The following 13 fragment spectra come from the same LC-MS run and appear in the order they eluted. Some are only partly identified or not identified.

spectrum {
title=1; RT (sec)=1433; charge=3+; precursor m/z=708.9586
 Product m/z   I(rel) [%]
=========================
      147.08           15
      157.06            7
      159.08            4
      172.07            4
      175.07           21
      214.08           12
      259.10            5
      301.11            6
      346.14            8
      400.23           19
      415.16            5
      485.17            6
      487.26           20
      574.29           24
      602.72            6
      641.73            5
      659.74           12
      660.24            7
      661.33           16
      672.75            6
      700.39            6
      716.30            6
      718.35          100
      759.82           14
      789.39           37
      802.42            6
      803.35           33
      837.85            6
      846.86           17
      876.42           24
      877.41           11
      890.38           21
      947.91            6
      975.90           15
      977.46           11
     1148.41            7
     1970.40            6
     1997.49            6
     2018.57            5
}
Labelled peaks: -
Peptide candidates: unknown
Precursor neutral mass: 2123.854 Da

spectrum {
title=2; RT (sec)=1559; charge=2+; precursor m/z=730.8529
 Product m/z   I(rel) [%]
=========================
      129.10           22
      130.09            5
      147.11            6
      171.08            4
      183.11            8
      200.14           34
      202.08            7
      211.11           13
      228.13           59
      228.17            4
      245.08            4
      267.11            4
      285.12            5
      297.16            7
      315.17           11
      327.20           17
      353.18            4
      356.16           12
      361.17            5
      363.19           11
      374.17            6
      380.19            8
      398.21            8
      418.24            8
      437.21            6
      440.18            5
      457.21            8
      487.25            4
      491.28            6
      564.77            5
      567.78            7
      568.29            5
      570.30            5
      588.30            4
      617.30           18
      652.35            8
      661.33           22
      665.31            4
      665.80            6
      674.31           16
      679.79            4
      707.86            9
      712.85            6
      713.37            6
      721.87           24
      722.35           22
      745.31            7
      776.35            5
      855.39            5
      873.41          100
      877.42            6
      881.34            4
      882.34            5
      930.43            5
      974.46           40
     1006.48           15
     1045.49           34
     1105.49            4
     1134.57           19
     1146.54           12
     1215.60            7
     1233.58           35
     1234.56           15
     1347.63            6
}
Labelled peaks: 147.11: y1; 418.24: y3; 661.33: y5; 776.35: y6; 873.41: y7; 437.21: y7²⁺; 974.46: y8; 1045.49: y9; 1146.54: y10; 1233.58: y11; 617.30: y11²⁺; 1347.63: y12; 674.31: y12²⁺; 228.13: b2; 315.17: b3; 487.25: b5; 588.30: b6; 129.10: y1-H2O; 130.09: y1-NH3; 855.39: y7-H2O; 564.77: y10-H2O²⁺; 665.31: y12-H2O²⁺; 665.80: y12-NH3²⁺; 211.11: b2-NH3; 297.16: b3-H2O; 398.21: b4-H2O; 570.30: b6-H2O; 200.14: a2; 202.08: int(NS); 361.17: int(STAT); 374.17: int(NSTA)
Peptide candidates:
1) INSTATPDQDRDK	very high, 99%
From protein: STE20-like serine/threonine-protein kinase (SLK, Q9H2G2) | Location: 1092-1104 | Precursor neutral mass: 1459.691 Da | Residues whose order the peaks leave open: Q9-D10, R11-D12

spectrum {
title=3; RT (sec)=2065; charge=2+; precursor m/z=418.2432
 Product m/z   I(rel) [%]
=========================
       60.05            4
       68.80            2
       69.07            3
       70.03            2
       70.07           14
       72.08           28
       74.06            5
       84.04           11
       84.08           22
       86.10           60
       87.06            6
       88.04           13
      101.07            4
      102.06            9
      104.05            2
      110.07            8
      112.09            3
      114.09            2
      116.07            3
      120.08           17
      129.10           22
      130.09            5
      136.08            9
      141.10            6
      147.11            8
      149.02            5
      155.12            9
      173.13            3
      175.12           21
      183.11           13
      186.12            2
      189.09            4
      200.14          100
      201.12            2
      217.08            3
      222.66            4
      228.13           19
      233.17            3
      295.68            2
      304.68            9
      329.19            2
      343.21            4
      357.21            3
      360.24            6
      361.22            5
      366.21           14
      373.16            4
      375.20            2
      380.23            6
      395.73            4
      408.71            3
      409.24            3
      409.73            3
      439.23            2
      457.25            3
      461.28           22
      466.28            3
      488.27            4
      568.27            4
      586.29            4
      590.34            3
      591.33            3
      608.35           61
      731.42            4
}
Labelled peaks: 175.12: y1; 360.24: y3; 461.28: y4; 608.35: y5; 304.68: y5²⁺; 361.22: y6²⁺; 228.13: b2; 375.20: b3; 343.21: y3-NH3; 590.34: y5-H2O; 591.33: y5-NH3; 295.68: y5-H2O²⁺; 87.06: a1; 200.14: a2; 409.24: parent-H2O²⁺; 409.73: parent-NH3²⁺; 186.12: int(GK); 74.06: imm. T; 84.08: imm. K-NH3; 86.10: imm. L/I; 112.09: imm. R-NH3; 120.08: imm. F
Peptide candidates:
1) NIFTGKR	very high, 98%
From protein: Small ribosomal subunit protein mS31 (MRPS31, Q92665) | Location: 249-255 | Precursor neutral mass: 834.472 Da | Residues whose order the peaks leave open: G5-K6

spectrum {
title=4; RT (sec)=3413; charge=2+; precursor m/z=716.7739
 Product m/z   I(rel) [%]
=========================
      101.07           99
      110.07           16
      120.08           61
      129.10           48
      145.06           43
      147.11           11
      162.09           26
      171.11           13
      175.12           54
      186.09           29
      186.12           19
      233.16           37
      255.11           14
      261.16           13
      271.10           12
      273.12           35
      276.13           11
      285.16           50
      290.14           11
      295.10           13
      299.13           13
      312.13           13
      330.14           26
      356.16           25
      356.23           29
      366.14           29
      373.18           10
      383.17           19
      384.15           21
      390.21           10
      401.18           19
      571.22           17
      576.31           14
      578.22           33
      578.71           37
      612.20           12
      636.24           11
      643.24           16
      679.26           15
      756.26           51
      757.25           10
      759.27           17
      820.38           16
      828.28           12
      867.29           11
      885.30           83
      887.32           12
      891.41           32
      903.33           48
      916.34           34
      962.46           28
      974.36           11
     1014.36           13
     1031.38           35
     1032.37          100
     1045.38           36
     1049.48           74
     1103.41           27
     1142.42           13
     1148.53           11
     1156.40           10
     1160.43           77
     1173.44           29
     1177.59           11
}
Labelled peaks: -
Peptide candidates: unidentified
Precursor neutral mass: 1431.533 Da
Several fragments fit a peptide of similar m/z: VANVSAAEDSVSQR [z=2] - 171.11: b2; 175.12: y1; 285.16: b3; 390.21: y3; 576.31: y5; 820.38: y7; 891.41: y8; 962.46: y9; 1049.48: y10

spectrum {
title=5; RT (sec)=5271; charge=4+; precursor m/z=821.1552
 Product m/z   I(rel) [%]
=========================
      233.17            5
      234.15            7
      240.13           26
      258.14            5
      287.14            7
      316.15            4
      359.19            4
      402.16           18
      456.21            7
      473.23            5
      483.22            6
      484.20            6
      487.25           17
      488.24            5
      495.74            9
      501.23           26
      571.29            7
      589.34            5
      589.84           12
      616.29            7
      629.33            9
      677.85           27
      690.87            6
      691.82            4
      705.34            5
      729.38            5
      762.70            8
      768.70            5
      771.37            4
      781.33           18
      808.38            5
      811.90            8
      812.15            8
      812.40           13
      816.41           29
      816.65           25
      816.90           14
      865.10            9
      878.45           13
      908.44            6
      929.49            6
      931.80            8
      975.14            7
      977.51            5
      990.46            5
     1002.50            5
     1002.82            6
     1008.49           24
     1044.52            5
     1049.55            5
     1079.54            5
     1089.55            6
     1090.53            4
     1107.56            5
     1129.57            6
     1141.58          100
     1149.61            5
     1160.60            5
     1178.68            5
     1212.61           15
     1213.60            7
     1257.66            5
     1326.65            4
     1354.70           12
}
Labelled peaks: -
Peptide candidates: no peptide assigned
Precursor neutral mass: 3280.592 Da
Several fragments fit a peptide of similar m/z: VDTNAPDLSLEGPEGK [z=2] - 316.15: b3; 487.25: y5; 501.23: b5; 616.29: y6; 729.38: y7; 816.41: y8; 929.49: y9; 1044.52: y10; 1141.58: y11; 1212.61: y12; 1326.65: y13

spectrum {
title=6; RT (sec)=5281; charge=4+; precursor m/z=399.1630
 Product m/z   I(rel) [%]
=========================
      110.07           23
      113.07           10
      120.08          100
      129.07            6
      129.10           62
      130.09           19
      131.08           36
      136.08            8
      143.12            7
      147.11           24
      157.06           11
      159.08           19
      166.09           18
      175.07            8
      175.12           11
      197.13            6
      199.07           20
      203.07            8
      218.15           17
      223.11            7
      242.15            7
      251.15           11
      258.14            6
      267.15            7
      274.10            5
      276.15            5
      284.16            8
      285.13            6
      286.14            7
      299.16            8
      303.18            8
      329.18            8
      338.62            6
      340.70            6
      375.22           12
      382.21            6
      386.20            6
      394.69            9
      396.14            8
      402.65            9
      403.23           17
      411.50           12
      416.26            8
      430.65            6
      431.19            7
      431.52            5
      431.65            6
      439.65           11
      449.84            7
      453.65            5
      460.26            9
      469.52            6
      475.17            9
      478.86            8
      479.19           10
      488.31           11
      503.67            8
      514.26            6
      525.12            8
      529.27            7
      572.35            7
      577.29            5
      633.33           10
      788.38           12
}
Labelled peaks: -
Peptide candidates: no confident match
Precursor neutral mass: 1592.623 Da

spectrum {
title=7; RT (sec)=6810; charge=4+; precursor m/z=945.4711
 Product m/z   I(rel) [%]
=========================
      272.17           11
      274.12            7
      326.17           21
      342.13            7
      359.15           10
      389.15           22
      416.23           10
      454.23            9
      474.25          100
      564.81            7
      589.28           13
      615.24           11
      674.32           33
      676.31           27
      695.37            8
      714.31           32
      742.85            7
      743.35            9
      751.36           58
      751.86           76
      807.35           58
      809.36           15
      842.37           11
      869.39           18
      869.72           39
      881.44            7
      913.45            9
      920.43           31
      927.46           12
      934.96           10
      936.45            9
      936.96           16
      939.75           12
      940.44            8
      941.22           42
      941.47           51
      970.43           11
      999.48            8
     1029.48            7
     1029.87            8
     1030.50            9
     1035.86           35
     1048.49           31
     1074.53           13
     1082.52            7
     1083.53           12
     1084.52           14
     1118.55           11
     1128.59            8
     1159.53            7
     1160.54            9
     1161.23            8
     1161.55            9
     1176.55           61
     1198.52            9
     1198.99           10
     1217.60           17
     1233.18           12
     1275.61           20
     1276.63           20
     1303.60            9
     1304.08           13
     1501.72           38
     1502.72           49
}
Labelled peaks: -
Peptide candidates: no reliable match
Precursor neutral mass: 3777.855 Da

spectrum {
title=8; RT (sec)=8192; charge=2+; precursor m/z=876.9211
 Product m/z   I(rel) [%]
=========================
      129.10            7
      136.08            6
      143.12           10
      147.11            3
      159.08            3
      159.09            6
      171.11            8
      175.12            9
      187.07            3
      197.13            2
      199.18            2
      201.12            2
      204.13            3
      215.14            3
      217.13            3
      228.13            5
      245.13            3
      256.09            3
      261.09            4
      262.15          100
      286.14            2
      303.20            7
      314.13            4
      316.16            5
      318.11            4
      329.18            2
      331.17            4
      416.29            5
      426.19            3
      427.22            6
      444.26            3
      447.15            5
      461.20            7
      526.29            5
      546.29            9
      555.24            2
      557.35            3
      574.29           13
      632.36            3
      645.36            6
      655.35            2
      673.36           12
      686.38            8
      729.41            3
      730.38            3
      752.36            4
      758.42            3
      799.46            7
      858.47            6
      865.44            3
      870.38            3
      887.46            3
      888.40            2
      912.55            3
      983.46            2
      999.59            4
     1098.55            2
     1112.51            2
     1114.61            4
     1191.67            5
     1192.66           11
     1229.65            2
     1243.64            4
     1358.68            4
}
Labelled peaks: -
Peptide candidates: no confident match
Precursor neutral mass: 1751.828 Da

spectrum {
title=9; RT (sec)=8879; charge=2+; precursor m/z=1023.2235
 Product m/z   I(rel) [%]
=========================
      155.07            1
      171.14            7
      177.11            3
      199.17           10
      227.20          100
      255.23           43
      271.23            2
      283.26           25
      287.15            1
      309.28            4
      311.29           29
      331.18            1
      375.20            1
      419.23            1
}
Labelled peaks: -
Peptide candidates: not identified
Precursor neutral mass: 2044.432 Da

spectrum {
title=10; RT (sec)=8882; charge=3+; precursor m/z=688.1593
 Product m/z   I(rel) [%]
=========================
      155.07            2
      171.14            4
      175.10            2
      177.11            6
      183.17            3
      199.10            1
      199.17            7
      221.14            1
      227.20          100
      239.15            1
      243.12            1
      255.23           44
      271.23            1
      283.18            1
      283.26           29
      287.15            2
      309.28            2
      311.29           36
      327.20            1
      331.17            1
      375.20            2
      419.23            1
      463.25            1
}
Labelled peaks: -
Peptide candidates: no reliable match
Precursor neutral mass: 2061.456 Da

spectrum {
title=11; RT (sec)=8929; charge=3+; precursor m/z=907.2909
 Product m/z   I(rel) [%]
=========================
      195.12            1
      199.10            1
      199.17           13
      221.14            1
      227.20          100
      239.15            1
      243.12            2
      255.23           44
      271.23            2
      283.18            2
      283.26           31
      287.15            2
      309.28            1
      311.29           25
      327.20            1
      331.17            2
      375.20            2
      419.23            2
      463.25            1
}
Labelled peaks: -
Peptide candidates: none found
Precursor neutral mass: 2718.851 Da

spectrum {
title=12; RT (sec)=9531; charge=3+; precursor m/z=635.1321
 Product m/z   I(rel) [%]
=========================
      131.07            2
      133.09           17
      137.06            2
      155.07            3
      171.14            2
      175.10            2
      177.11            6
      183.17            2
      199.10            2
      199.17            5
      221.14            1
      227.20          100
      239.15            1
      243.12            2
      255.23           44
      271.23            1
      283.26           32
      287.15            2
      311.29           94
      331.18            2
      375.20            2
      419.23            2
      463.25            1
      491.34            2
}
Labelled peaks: -
Peptide candidates: no peptide assigned
Precursor neutral mass: 1902.374 Da

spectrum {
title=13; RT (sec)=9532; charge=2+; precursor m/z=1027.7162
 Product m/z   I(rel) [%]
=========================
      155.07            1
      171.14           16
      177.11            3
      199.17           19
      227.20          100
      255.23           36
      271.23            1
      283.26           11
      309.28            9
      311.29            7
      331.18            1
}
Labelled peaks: -
Peptide candidates: unassigned
Precursor neutral mass: 2053.418 Da

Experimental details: Organisms in this study: Homo sapiens and Mus musculus. Protease: trypsin. The instrument in this experiment was Q Exactive.